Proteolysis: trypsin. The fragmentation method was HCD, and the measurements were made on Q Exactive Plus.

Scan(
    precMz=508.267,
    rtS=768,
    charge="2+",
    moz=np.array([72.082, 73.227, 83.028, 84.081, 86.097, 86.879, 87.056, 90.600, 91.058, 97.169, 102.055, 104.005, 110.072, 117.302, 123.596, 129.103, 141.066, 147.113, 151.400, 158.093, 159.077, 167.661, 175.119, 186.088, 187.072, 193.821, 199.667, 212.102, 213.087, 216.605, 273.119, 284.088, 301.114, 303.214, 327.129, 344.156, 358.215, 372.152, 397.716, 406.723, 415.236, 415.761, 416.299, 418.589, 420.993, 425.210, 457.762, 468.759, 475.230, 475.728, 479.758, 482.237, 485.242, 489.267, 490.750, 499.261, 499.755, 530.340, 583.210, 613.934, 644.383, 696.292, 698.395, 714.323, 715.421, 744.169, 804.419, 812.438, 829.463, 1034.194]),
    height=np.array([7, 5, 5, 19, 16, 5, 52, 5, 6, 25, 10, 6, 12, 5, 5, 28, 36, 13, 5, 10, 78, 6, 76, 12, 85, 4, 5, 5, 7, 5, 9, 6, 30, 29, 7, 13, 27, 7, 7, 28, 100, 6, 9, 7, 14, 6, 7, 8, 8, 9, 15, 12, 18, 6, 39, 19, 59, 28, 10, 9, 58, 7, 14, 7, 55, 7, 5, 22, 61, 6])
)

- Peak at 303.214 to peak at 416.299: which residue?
  The difference is 113.085, which corresponds to leucine or isoleucine (L/I), residue mass 113.084.

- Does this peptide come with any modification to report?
  Nope.

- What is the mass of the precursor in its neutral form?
  The m/z less the proton mass (1.00728), all multiplied by 2, is 1014.519 Da.

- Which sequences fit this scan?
  GENANNIKR
How sure: secure

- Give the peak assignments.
  Imm-K-NH3 (84.081) | Imm-L/I (86.097) | Imm-N (87.056) | Imm-E (102.055) | y1-NH3 (158.093) | a2 (159.077) | y1 (175.119) | NA internal (186.088) | b2 (187.072) | a3 (273.119) | b3-NH3 (284.088) | b3 (301.114) | y2 (303.214) | a4 (344.156) | y6++ (358.215) | b4 (372.152) | y7-NH3++ (406.723) | y7++ (415.236) | y3 (416.299) | y8++ (479.758) | prec-H2O++ (499.261) | prec-NH3++ (499.755) | y4 (530.340) | b6-NH3 (583.210) | y5 (644.383) | b7-NH3 (696.292) | y6-NH3 (698.395) | y6 (715.421) | y7-NH3 (812.438) | y7 (829.463)

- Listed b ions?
  b2, b3 and b4.

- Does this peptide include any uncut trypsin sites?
  1 (after K8).

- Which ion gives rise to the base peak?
  m/z 415.236 corresponds to y7++, i.e. the last 7 residues (NANNIKR), charge 2+.